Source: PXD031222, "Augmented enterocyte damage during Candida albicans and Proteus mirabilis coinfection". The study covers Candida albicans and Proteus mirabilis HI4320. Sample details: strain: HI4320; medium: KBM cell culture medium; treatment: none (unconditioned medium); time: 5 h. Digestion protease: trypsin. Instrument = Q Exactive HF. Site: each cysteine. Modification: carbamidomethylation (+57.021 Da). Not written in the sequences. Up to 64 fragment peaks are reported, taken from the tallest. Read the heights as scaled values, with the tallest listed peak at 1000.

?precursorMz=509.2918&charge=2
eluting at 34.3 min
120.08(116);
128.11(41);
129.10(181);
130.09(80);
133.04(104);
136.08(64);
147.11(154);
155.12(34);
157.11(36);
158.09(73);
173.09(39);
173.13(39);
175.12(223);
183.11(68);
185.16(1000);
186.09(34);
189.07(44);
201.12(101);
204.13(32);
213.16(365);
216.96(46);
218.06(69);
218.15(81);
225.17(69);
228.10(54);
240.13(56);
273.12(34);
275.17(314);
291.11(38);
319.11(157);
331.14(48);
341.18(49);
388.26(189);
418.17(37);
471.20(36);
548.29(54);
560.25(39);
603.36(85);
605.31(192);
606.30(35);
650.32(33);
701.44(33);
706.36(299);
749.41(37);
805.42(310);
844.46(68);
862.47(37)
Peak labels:
ion	m/z
y1	147.11
y2	218.15
y3	275.17
y4	388.26
y5	548.29
y6	605.31
y7	706.36
y8	805.42
b2	213.16
y1-H2O	129.10
y1-NH3	130.09
y2-NH3	201.12
a2	185.16
internal-GC	218.06
internal-TGC	319.11
internal-GCL	331.14
C(cam) immonium	133.04
Plausible peptides:
#1 VIVTGCLGAK [very strong, 99%]
Precursor mass error: +0.2 ppm
Explained intensity: 69%
Cleavages seen: 8 of 9
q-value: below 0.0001
Source protein: Ribosomal protein uS12 methylthiotransferase RimO (rimO, B4F137)
Location: 77-86